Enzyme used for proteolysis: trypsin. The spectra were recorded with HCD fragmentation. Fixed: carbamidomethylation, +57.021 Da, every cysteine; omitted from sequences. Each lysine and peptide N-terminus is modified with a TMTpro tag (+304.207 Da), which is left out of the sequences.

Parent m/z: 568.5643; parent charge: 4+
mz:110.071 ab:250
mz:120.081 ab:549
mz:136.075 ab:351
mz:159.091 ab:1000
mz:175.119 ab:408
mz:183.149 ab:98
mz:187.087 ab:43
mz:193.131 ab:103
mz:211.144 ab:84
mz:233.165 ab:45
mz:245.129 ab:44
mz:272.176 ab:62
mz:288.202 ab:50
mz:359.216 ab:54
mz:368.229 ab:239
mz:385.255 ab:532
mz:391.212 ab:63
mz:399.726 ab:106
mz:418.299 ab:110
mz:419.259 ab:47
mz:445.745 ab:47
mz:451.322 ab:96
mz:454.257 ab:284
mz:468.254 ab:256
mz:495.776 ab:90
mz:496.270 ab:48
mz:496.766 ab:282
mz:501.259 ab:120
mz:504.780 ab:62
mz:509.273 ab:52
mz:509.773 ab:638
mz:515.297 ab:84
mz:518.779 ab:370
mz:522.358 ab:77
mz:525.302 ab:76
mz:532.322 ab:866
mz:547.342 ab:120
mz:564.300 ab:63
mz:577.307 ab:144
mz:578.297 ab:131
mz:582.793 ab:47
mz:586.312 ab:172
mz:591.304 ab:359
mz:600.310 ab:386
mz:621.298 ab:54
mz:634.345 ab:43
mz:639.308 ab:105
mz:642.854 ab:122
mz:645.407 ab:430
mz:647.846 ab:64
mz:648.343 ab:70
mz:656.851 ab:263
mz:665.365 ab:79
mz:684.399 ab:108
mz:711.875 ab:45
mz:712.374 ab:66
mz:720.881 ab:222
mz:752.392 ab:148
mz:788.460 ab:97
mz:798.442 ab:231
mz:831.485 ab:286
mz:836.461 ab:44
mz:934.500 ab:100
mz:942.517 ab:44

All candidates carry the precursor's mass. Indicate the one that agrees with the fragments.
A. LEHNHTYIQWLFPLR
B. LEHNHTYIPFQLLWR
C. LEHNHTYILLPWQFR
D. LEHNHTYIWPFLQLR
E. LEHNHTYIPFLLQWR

Candidate A, LEHNHTYIQWLFPLR. The counts of b and y ions that match are 17 for A, 10 for B, 10 for C, 11 for D and 11 for E.

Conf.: confident
Fragment annotation:
* 175.12 = y1
* 288.20 = y2
* 385.26 = y3
* 193.13 = y3^2
* 532.32 = y4
* 645.41 = y5
* 831.49 = y6
* 418.30 = b1
* 547.34 = b2
* 684.40 = b3
* 798.44 = b4
* 399.73 = b4^2
* 468.25 = b5^2
* 518.78 = b6^2
* 600.31 = b7^2
* 656.85 = b8^2
* 720.88 = b9^2
* 368.23 = y3-NH3
* 515.30 = y4-NH3
* 942.52 = y7-NH3
* 391.21 = b4-NH3^2
* 509.77 = b6-H2O^2
* 591.30 = b7-H2O^2
* 647.85 = b8-H2O^2
* 648.34 = b8-NH3^2
* 711.88 = b9-H2O^2
* 712.37 = b9-NH3^2
* 183.15 = int. PL-CO
* 211.14 = int. PL
* 245.13 = int. FP
* 110.07 = imm H
* 120.08 = imm F
* 136.08 = imm Y
* 159.09 = imm W